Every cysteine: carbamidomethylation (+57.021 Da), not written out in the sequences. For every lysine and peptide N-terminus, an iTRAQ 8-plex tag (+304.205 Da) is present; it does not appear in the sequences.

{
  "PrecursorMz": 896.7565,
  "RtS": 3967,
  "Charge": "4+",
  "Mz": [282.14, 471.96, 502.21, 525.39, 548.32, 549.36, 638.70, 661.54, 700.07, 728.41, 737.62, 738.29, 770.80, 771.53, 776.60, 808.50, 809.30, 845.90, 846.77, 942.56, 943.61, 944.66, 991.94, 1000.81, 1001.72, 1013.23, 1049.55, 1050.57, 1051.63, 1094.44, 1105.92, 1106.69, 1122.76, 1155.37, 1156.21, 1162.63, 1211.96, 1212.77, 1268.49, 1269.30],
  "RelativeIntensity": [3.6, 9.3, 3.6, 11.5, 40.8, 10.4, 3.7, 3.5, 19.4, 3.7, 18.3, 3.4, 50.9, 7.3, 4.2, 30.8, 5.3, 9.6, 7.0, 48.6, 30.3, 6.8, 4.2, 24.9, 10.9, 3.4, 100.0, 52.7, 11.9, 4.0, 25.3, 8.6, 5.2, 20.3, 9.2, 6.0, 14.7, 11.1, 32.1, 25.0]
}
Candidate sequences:
* LEAPVLVAAPHSTFFDPIVLLP[Oxidation]CDLPK | uncertain, 40%
* something unlisted | uncertain, 60%
Fragment ions: y6²⁺ (525.39), y2 (548.32), y2 iso1 (549.36), y8²⁺ (638.70), y3 (661.54), y4 (776.60), b16²⁺ (1000.81), y6 (1049.55), y6 iso1 (1050.57), b18²⁺ (1105.92), b19²⁺ (1155.37), y7 (1162.63), b20²⁺ (1211.96), b21²⁺ (1268.49)

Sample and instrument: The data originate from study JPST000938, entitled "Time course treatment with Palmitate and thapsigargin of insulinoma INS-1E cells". Origin (species): Rattus rattus. Sample conditions: material: INS-1E insulinoma cells; strain: INS-1E. Proteins were subjected to digestion with trypsin. Recorded with CID fragmentation (instrument: LTQ Orbitrap Velos). Low-resolution MS/MS; allow 0.5 m/z on fragment masses.